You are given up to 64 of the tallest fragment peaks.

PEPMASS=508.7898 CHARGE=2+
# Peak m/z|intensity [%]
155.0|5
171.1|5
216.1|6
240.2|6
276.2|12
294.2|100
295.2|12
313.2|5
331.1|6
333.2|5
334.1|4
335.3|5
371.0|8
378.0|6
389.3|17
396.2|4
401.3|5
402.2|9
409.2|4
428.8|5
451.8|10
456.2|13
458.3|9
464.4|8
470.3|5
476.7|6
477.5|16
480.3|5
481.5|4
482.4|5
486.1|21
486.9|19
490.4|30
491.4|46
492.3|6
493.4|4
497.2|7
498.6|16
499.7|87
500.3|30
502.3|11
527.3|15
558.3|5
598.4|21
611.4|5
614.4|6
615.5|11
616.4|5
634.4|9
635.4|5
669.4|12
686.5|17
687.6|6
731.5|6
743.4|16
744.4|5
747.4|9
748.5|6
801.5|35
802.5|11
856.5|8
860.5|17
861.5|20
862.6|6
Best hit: (cam)-GTDALIGGKK
Estimated confidence: weak
Fragment assignments: 216.1 b2; 313.2 b3-H2O; 331.1 b3; 389.3 y4; 401.3 y8++; 402.2 b4; 451.8 y9++; 497.2 b5-H2O; 499.7 parent-H2O++; 502.3 y5; 598.4 y6-NH3; 615.5 y6; 616.4 y6 isotope; 669.4 y7-NH3; 686.5 y7; 687.6 y7 isotope; 801.5 y8; 802.5 y8 isotope

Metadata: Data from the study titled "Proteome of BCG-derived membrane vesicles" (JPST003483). Organism of origin: Mycobacterium tuberculosis variant bovis BCG. Conditions of this sample: strain: BCG; material: membrane vesicles; extract: SDS-PAGE in-gel tryptic digest. The digest was prepared with trypsin. Spectra from LTQ Orbitrap Velos Pro. The fragment scans are low resolution (about ±0.5 m/z).